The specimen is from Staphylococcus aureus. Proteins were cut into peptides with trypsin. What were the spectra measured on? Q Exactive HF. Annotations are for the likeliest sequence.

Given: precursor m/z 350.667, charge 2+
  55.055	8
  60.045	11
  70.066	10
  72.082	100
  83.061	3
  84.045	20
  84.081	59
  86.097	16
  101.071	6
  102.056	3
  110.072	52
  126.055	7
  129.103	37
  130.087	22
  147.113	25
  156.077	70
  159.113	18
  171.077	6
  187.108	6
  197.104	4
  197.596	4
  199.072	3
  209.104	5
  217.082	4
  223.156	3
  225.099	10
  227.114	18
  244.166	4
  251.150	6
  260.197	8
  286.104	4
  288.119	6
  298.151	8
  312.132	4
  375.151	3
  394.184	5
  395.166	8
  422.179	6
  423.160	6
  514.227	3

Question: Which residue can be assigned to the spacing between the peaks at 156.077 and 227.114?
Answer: The gap equals 71.037 and corresponds to alanine (A), which has a residue mass of 71.037.

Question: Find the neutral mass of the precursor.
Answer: 699.319 Da, obtained as 2 × (m/z − 1.00728).

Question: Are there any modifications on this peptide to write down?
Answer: Modifications to report: none.

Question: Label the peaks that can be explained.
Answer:
156.077 y1 +H
227.114 y2 +A
298.151 y3 +A
514.227 y5 +SE
187.108 b2 +VS
209.104 y2-18
159.113 a2
199.072 int. SE-18
217.082 int. SE
288.119 int. SEA
375.151 int. SSEA
60.045 immonium S
72.082 immonium V
84.045 immonium E-18
102.056 immonium E
110.072 immonium H

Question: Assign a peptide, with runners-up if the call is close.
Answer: VSSEAAH
Confidence: 85%